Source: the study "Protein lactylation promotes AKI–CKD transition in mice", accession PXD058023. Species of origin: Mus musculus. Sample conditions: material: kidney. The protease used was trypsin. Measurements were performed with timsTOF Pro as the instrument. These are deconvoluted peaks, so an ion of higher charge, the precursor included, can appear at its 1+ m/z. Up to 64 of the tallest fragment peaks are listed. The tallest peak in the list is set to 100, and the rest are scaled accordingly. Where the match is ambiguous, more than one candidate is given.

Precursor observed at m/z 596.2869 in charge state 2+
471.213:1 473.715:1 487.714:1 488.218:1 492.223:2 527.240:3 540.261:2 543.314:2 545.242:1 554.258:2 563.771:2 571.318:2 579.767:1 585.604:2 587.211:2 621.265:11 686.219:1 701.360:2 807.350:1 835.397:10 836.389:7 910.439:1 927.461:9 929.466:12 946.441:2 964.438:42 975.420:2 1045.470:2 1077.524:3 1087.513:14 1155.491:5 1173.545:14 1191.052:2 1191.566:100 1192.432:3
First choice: NIEK[hydroxyisobutyryl]EC[Carbamidomethyl]NAK
Confidence: 90%
Alternatives: nothing close
Modifications: hydroxyisobutyrylation on K4 and carbamidomethylation on C6
Error: -0.7 ppm
Explained intensity: 64%
Bond coverage: 7 of 8
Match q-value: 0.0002
Source protein: Splicing factor 1 (Sf1, Q64213)
Position in protein: 166-174
Taxon: Mus musculus
Neutral mass: 1190.559 Da
Residues the ladder does not order: C6-N7
Labelled peaks:
473.715	y7-H2O 2+
487.714	b7 2+
492.223	y4
621.265	y5
835.397	y6
964.438	y7
1045.470	b8
1077.524	y8
1191.566	p